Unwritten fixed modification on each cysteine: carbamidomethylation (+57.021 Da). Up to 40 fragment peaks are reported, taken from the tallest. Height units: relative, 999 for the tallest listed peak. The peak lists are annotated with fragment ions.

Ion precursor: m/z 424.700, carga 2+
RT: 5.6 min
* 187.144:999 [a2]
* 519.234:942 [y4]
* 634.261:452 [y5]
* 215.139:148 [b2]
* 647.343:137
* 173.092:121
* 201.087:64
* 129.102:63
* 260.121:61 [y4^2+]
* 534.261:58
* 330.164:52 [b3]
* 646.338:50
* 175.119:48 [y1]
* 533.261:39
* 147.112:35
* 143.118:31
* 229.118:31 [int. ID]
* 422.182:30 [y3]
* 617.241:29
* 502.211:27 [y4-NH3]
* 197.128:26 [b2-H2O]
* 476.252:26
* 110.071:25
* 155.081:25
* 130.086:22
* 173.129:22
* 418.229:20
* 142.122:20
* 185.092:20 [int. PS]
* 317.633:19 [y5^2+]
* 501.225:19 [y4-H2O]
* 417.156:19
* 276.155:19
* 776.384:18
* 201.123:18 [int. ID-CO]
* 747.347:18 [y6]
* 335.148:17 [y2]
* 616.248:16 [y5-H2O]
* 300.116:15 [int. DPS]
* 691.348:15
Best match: TIDPSCR - firm
Modifications: only the fixed ones; Formula: C33H57N11O13S; Matched intensity: 77%; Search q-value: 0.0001; Neutral mass: 847.385 Da

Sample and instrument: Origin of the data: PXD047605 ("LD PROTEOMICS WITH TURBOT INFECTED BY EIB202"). The sample is from Scophthalmus maximus. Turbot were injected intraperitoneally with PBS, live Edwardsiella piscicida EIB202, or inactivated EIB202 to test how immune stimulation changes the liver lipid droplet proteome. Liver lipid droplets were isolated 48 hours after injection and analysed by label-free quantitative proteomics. Sample details: material: liver lipid droplets; time: 48 hours post-injection; treatment: PBS injection (control). Protein digestion was performed with trypsin. Instrument: Q Exactive HF; fragmentation: HCD.